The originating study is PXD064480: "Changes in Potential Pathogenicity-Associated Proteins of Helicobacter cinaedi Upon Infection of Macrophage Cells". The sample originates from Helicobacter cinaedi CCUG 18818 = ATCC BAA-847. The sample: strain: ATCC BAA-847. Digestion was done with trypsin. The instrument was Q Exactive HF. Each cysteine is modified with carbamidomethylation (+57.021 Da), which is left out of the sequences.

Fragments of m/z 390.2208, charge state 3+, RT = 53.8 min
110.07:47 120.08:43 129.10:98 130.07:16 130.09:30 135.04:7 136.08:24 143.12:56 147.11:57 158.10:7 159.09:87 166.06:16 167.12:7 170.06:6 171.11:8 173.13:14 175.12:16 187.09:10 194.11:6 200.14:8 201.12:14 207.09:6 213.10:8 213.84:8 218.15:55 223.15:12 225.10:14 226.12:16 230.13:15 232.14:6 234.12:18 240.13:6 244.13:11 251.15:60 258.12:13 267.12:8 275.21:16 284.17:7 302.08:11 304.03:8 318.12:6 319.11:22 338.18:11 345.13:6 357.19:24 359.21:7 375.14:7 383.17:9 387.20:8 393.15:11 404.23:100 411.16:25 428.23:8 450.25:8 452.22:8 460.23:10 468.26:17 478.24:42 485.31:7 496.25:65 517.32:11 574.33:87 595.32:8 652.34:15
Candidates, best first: {"LHSTGVGIWAK": "secure"}
Formula: C54H85N15O14; Calculated mass: 1167.6400 Da; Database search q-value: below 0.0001; Observed mass: 1167.641 Da
Matched peaks: y(3) 404.23, y(1)-H2O 129.10, imm(W) 159.09, y(5) 574.33, b(5) 496.25, b(2) 251.15, y(1) 147.11, internal-GI-CO 143.12, y(2) 218.15, imm(H) 110.07, b(5)-H2O 478.24, y(1)-NH3 130.09, internal-GIW 357.19, a(5) 468.26, b(7) 652.34, internal-WA-CO 230.13, y(2)-NH3 201.12, internal-HS 225.10, internal-WA 258.12, a(2) 223.15, b(3) 338.18, internal-HSTG 383.17, y(3)-NH3 387.20, b(6) 595.32, internal-GI 171.11, internal-GIWA 428.23, y(2)-H2O 200.14, y(3)-NH3++ 194.11, internal-HS-H2O 207.09